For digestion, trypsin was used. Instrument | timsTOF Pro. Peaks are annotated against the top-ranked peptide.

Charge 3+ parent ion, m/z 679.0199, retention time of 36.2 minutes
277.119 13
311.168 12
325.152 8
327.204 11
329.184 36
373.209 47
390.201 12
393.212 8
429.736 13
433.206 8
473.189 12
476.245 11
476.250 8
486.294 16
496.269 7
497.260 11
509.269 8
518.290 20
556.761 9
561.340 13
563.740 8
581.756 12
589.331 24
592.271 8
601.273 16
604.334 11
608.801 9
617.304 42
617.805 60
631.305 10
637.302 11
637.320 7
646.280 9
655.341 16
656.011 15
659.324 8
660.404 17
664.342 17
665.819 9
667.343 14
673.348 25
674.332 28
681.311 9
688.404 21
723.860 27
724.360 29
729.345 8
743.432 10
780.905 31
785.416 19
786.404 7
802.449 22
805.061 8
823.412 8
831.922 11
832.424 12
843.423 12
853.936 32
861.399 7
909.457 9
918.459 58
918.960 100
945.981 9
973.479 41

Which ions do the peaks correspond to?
{"277.119": "int(EF)", "311.168": "b3-H2O", "327.204": "int(IVN)", "329.184": "b3", "373.209": "y3", "390.201": "int(EFI)", "393.212": "b7-NH3 2+", "429.736": "y7 2+", "476.250": "b4", "486.294": "y4", "561.340": "a5", "589.331": "b5", "617.304": "y10 2+", "617.805": "y10 2+ isotope", "655.341": "y16 3+", "665.819": "y11-NH3 2+", "673.348": "p-NH3 3+", "674.332": "y11 2+", "688.404": "b6", "723.860": "y12 2+", "724.360": "y12 2+ isotope", "743.432": "y6", "785.416": "b7-NH3", "802.449": "b7", "823.412": "b14-NH3 2+", "831.922": "b14 2+", "832.424": "b14 2+ isotope", "853.936": "y14 2+", "909.457": "y15-H2O 2+", "918.459": "y15 2+", "918.960": "y15 2+ isotope", "973.479": "y8"}

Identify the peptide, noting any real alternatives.
1. AKEFIVNPYDDEKLPEK (prob. 99%)